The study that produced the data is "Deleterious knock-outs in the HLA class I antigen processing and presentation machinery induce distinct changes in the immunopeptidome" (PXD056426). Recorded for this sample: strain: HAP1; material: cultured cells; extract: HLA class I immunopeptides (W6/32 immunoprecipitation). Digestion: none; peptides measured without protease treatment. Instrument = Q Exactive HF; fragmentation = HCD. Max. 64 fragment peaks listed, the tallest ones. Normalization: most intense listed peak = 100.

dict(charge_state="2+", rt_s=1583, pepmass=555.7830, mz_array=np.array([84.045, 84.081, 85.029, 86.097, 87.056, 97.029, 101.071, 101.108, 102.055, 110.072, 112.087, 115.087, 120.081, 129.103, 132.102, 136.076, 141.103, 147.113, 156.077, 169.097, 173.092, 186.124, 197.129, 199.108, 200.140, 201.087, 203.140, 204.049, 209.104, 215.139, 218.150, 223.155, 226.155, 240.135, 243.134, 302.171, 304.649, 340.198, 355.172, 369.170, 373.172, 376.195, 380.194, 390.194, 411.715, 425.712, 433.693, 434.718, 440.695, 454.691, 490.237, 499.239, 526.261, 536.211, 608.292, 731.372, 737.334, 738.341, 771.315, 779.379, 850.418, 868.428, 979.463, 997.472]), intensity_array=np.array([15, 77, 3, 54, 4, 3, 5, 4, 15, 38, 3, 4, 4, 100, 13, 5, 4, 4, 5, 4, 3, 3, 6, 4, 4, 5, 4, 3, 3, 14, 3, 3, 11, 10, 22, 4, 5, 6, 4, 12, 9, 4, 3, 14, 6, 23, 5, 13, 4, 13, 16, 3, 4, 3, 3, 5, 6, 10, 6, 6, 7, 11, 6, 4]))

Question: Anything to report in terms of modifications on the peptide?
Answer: No modifications to list.

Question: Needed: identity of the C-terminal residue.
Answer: The residue is leucine or isoleucine (L/I).

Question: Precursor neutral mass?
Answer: In daltons, 1109.551, from (m/z − 1.00728) × 2.

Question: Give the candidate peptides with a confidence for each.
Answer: IEHRNEAEL
Est. probability: 0.99

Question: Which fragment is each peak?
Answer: 84.045 imm(E-H2O); 86.097 imm(L/I); 87.056 imm(N); 102.055 imm(E); 110.072 imm(H); 112.087 imm(R-NH3); 132.102 y(1)+; 215.139 a(2)+; 243.134 b(2)+; 380.194 b(3)+; 390.194 b(6)++; 425.712 b(7)++; 434.718 y(7)++; 490.237 b(8)++; 499.239 y(8)++; 731.372 y(6)+; 779.379 b(6)+; 850.418 b(7)+; 868.428 y(7)+; 979.463 b(8)+; 997.472 y(8)+

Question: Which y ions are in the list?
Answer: y1, y6, y7 and y8.

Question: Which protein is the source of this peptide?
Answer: Vacuolar protein sorting-associated protein 16 homolog (VPS16, Q9H269), residues 802 to 810.